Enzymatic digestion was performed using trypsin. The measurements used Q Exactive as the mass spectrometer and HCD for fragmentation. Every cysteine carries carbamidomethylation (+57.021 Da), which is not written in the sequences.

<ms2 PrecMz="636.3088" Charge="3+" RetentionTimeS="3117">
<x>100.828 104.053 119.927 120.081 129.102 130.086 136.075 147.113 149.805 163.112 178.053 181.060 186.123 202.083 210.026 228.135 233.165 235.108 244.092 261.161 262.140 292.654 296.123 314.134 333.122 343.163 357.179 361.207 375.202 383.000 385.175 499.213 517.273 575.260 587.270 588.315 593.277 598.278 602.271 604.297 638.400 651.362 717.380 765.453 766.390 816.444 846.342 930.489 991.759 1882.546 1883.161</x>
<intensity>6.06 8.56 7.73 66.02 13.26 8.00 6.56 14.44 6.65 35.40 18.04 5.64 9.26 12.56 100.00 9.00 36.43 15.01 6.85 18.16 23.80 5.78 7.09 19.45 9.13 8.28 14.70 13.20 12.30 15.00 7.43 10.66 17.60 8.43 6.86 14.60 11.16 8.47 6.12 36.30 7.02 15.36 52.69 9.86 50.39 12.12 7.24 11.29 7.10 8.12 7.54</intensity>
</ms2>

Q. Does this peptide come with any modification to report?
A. Nope.

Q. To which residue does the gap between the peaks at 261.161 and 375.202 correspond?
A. The spacing comes out at 114.041. That corresponds to asparagine (N), residue mass 114.043.

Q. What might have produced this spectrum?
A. FINSMPTDANVLNEVDK - 0.90

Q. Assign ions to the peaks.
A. y(1) = 147.113 | y(2) = 262.140 | y(3) = 361.207 | y(5) = 604.297 | y(6) = 717.380 | y(7) = 816.444 | y(8) = 930.489 | b(2) = 261.161 | b(3) = 375.202 | b(5) = 593.277 | y(1)-H2O = 129.102 | y(1)-NH3 = 130.086 | y(5)-NH3 = 587.270 | b(5)-H2O = 575.260 | a(2) = 233.165 | internal NS = 202.083 | internal IN = 228.135 | internal NE = 244.092 | internal PTD-H2O = 296.123 | internal PTD = 314.134 | internal NSM = 333.122 | internal NEV = 343.163 | internal LNE = 357.179 | internal PTDA = 385.175 | internal PTDAN = 499.213 | immonium M = 104.053 | immonium F = 120.081

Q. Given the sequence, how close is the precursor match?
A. -5.1 ppm, based on a calculated m/z of 636.3120.

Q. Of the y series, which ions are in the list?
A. y1, y2, y3, y5, y6, y7 and y8.

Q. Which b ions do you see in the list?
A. b2, b3 and b5.